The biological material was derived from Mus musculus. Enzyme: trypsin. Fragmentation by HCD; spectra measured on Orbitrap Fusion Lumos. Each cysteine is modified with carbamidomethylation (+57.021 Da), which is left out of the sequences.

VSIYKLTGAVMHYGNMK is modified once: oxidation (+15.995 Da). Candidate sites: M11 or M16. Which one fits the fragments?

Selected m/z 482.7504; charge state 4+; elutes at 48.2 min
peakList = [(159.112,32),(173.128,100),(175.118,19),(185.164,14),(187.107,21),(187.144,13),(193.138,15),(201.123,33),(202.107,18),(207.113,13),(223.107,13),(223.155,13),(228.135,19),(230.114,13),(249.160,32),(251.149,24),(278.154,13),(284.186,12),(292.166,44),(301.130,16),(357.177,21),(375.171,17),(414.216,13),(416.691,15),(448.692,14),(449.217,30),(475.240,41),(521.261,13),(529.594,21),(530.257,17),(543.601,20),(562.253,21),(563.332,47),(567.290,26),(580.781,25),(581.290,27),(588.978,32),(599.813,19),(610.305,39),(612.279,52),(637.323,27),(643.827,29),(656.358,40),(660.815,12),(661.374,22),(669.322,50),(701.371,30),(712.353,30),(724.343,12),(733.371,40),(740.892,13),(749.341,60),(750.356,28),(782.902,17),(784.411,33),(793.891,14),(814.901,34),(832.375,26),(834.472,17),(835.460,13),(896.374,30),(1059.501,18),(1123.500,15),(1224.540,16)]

It is on M11, making the peptide VSIYKLTGAVM(+15.99)HYGNMK. Judged by y4 at 449.217, y5 at 612.279 and y6 at 749.341, the fit is to M11 and not to M16.

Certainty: 0.99
Marked peaks: 749.341 y6, 612.279 y5, 669.322 y12(2+), 733.371 y13(2+), 610.305 y16(3+), 814.901 y14(2+), 159.112 a2, 449.217 y4, 701.371 y13-64(2+), 896.374 y7, 637.323 y12-64(2+), 581.290 y15(3+), 832.375 y7-64, 187.107 b2, 562.253 y10(2+), 543.601 y14(3+), 228.135 int. GAV, 1059.501 y10-64, 375.171 y6(2+), 530.257 y10-64(2+), 782.902 y14-64(2+), 1224.540 y11, 1123.500 y10, 416.691 y7-64(2+), 448.692 y7(2+), 230.114 int. TGA, 278.154 y2, 660.815 y12-17(2+)